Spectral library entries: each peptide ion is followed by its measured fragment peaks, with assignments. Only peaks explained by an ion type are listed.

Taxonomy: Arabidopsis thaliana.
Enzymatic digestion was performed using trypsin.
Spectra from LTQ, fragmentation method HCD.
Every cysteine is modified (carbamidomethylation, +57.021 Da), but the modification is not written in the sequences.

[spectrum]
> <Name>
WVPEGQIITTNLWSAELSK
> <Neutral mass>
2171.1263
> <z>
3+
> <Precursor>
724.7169
258.160(999) = a2;
634.340(487) = y6;
820.419(479) = y7;
159.091(454) = imm. W;
412.181(354) = int(PEGQ);
286.155(352) = b2;
525.266(341) = int(PEGQI);
638.351(214) = int(PEGQII);
234.144(208) = y2;
1249.641(178) = y11;
227.102(176) = int(PE);
129.102(159) = y1-H2O;
147.113(153) = y1;
347.231(141) = y3;
547.308(132) = y5;
284.123(124) = int(PEG);
933.502(118) = y8;
216.098(116) = int(TN);
810.416(115) = b7;
697.331(103) = b6;
215.139(96) = int(IT);
476.270(94) = y4;
1047.542(89) = y9;
102.055(85) = imm. E;
199.108(85) = int(PE-CO);
130.086(80) = y1-NH3;
201.122(70) = int(LS);
197.129(69) = int(VP);
200.139(68) = int(NL-CO);
228.134(68) = int(NL);
299.171(68) = int(GQI);
187.145(66) = int(IT-CO)
How sure: firm